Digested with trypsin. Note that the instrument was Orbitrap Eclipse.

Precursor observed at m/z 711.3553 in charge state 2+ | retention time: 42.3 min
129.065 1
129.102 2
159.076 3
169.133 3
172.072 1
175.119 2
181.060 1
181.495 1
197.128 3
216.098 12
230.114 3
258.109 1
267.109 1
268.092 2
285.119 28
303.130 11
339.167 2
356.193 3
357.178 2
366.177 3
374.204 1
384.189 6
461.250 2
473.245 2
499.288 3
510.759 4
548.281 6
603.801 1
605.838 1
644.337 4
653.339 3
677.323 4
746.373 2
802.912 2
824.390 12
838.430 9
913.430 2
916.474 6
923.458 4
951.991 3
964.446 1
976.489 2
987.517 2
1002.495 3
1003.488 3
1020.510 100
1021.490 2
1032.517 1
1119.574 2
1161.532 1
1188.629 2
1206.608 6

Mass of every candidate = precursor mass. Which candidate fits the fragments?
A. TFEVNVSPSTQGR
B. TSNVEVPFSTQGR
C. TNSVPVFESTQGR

Option C.

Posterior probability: 99%
Annotated peaks: 175.119 y1+; 461.250 y4+; 548.281 y5+; 677.323 y6+; 339.167 y6++; 824.390 y7+; 923.458 y8+; 1020.510 y9+; 510.759 y9++; 1119.574 y10+; 1206.608 y11+; 603.801 y11++; 216.098 b2+; 303.130 b3+; 1002.495 y9-H2O+; 1003.488 y9-NH3+; 285.119 b3-H2O+; 384.189 b4-H2O+; 169.133 int. VP-CO; 197.128 int. VP; 230.114 int. TQ